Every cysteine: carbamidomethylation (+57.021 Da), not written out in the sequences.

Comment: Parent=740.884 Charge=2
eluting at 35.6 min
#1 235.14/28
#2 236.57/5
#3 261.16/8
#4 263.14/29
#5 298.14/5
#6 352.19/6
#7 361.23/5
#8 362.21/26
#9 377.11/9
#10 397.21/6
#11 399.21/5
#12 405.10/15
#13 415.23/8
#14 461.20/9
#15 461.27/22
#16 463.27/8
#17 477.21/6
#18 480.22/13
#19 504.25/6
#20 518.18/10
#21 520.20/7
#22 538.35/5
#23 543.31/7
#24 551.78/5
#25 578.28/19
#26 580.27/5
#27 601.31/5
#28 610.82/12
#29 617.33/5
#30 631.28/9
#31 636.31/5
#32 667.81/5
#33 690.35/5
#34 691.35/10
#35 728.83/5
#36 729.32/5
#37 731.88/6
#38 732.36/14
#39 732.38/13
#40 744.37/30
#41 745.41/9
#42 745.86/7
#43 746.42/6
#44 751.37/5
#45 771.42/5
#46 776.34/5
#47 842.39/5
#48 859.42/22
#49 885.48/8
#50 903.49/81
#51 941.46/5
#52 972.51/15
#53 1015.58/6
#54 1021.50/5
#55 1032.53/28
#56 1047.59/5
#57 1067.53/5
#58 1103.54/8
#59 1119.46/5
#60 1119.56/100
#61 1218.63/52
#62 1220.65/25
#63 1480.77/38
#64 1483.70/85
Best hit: VYVSEGTGNITVNK [confident, 99%]
PTMs: none
Formula: C64H105N17O23
Theoretical neutral mass: 1479.7569 Da
Matched intensity: 51%
Cleavages seen: 7 of 13
Protein: Small ribosomal subunit protein uS9 (rpsI, A0A1M6R974)
Residues: 17-30
Protein's organism: Flavobacterium johnsoniae
Ion assignments: 235.14: a2 | 261.16: y2 | 263.14: b2 | 362.21: b3 | 461.27: y4 | 578.28: b5 | 601.31: y12-NH3++ | 691.35: y13++ | 731.88: precursor-H2O++ | 732.38: precursor-NH3++ | 885.48: y9-H2O | 903.49: y9 | 1032.53: y10 | 1103.54: b11-H2O | 1119.56: y11 | 1218.63: y12 | 1480.77: precursor

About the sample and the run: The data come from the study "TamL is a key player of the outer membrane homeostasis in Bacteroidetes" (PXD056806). The sample under study is from Flavobacterium johnsoniae. The digesting enzyme was trypsin. Acquisition instrument: timsTOF Pro.